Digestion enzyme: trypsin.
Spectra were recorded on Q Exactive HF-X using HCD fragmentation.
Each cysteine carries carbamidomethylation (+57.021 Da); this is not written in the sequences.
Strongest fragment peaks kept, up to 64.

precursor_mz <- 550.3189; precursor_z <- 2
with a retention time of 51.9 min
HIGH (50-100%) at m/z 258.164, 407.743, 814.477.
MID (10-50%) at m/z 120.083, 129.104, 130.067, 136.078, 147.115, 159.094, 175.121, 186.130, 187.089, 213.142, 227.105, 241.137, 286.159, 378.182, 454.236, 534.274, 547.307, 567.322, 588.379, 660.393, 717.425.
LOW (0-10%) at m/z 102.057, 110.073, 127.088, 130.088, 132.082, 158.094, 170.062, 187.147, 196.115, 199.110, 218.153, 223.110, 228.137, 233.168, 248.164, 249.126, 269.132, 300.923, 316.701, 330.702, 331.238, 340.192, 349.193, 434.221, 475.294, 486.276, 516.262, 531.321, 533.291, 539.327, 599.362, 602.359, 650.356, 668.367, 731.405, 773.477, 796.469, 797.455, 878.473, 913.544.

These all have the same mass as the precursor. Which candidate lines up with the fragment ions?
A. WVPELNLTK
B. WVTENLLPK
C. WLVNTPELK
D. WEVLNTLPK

A: WVPELNLTK.

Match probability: 99%
Peak assignments: 258.16 -> a2 | 814.48 -> y7 | 407.74 -> y7^2+ | 286.16 -> b2 | 588.38 -> y5 | 159.09 -> Imm-W | 129.10 -> y1-H2O | 147.12 -> y1 | 454.24 -> int PELN | 717.43 -> y6 | 567.32 -> int PELNL | 227.11 -> int PE | 475.29 -> y4 | 340.19 -> int PEL | 668.37 -> int PELNLT | 199.11 -> int PE-CO | 130.09 -> y1-NH3 | 797.46 -> y7-NH3 | 248.16 -> y2 | 102.06 -> Imm-E | 228.14 -> int LN | 796.47 -> y7-H2O | 913.54 -> y8
Apparently also in the isolation window: IPQHAILFEAAEIAK (3+, m/z 550.99): 218.15 -> y2 | 331.24 -> y3 | 531.32 -> y5 | 547.31 -> b5 | 602.36 -> y6 | 660.39 -> b6 | 731.41 -> y7 | 773.48 -> b7 | 878.47 -> y8